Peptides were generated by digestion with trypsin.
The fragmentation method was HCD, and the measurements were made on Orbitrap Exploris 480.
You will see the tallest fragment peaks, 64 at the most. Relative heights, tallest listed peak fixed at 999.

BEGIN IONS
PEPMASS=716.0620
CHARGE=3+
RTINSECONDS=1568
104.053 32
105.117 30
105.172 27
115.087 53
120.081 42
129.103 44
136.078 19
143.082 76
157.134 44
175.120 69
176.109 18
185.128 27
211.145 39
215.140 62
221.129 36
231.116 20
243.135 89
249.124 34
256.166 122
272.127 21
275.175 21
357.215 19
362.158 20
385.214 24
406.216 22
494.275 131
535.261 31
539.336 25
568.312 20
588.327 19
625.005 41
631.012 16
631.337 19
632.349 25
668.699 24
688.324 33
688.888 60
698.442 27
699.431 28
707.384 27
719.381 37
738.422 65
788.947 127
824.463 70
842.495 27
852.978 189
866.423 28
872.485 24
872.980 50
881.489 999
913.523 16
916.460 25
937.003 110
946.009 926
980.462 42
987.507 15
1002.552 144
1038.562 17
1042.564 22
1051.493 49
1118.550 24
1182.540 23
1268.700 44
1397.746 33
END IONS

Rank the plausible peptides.
AAIEGGATVIQLREKDFTAR 0.99

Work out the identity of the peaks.
ion	m/z
y1	175.12
y4	494.28
y9++	568.31
y10++	632.35
y11++	688.89
y12++	738.42
y13++	788.95
y14++	824.46
y15++	852.98
y16++	881.49
y17++	946.01
y17+++	631.01
y18++	1002.55
y18+++	668.70
b2	143.08
b3	256.17
b4	385.21
y6-H2O	719.38
y16-H2O++	872.49
y16-NH3++	872.98
y17-H2O++	937.00
a2	115.09
a4	357.22
AI-CO internal	157.13
AI internal	185.13
IE-CO internal	215.14
IE internal	243.14
imm F	120.08
Apparently also in the isolation window: FTMANM(+15.99)AIEMGAK, charge 2, m/z 715.83; its peaks: b2 249.12, y3 275.18, y4 406.22, y5 535.26, y9 980.46, y10 1051.49, y11 1182.54